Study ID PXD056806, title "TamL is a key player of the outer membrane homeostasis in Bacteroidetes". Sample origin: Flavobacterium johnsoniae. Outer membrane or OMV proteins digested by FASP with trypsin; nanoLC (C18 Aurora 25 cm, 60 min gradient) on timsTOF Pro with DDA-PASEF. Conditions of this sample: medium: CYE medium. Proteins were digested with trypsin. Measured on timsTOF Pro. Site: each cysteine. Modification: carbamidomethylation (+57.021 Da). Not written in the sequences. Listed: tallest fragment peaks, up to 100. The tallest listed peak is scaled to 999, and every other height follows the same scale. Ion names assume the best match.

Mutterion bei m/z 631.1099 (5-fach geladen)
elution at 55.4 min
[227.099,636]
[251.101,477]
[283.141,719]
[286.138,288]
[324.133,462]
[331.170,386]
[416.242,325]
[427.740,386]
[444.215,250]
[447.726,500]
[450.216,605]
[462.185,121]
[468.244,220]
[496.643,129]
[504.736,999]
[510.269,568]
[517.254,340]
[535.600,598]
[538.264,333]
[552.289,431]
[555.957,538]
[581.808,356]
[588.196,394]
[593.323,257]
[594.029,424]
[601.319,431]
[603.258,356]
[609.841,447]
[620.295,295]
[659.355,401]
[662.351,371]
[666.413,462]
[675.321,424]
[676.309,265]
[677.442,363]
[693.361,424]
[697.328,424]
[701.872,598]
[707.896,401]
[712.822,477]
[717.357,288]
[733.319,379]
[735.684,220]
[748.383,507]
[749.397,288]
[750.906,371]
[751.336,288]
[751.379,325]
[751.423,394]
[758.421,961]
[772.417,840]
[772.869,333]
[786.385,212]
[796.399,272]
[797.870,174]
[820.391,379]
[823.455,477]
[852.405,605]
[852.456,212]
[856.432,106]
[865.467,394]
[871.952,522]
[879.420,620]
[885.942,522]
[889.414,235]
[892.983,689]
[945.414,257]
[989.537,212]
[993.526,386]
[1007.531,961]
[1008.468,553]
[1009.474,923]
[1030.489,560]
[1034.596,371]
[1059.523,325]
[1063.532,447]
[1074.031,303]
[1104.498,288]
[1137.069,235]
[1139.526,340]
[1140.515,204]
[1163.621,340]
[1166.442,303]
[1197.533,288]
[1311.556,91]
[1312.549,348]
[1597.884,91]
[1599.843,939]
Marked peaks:
* 748.383 = y7+
* 879.420 = y8+ +M
* 1008.468 = y9+ +E
* 504.736 = y9++
* 1139.526 = y10+ +M
* 1311.556 = y12+ +DG
* 712.822 = y13++ +L
* 538.264 = b5+
* 675.321 = b6+ +H
* 659.355 = b11++
* 707.896 = b12++ +P
* 1599.843 = b14+ +QG
* 1137.069 = b20++
* 1063.532 = b19-H2O++
* 510.269 = a5+
Peptide call: TIDAHHYLRPIPQGQLDGMEMSADEKAK
Probability correct: 90%
Chemical formula: C135H215N39O44S2
Calculated mass: 3150.5227 Da
Mass error: -3.0 ppm
Bond coverage: 11 of 27
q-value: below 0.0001
Source protein: Starch-binding associating with outer membrane (SAMN05444388_11738, A0A1M5VFK1)
Residues: 613-640
Taxon: Flavobacterium johnsoniae
Order not shown by the fragments: T1-H5, Y7-I11, Q13-G14, D17-G18, S22-K28